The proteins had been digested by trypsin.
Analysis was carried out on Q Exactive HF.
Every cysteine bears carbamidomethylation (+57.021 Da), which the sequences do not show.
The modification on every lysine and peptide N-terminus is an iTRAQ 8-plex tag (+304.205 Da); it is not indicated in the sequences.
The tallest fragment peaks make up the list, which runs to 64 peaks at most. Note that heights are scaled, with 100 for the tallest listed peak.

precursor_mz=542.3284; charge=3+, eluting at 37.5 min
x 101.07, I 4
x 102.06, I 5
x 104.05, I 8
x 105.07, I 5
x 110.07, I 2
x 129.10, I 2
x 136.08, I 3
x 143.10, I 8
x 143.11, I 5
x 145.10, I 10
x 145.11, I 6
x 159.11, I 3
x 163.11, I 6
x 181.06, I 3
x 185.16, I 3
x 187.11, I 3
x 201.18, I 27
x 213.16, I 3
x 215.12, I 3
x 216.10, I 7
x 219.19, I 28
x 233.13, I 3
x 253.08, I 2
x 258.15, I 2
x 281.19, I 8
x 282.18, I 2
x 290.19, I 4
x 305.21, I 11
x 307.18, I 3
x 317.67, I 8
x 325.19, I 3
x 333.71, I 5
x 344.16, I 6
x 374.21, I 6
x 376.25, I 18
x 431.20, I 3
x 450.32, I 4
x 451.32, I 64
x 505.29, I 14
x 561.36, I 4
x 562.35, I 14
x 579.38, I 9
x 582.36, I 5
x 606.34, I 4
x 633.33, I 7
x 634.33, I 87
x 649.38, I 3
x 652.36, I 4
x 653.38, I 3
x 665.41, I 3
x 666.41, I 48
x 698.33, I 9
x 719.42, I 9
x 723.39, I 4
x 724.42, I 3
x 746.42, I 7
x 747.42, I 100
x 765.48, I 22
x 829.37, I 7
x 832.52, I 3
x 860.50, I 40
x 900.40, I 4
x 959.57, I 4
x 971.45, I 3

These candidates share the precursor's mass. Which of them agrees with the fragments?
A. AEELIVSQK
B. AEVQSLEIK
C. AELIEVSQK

It's A: AEELIVSQK. Compare the matched b and y ions: 12 for A, 3 for B and 10 for C.

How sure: 99%
Fragment matches: 101.07 imm Q | 102.06 imm E | 159.11 internal VS-CO | 185.16 internal IV-CO | 187.11 internal VS | 213.16 internal IV | 216.10 internal SQ | 290.19 y2^2 | 305.21 tag ion | 325.19 y3-NH3^2 | 333.71 y3^2 | 376.25 b1 | 451.32 y1 | 505.29 b2 | 561.36 y2-H2O | 562.35 y2-NH3 | 579.38 y2 | 606.34 a3 | 634.33 b3 | 649.38 y3-NH3 | 666.41 y3 | 719.42 a4 | 747.42 b4 | 765.48 y4 | 860.50 b5 | 959.57 b6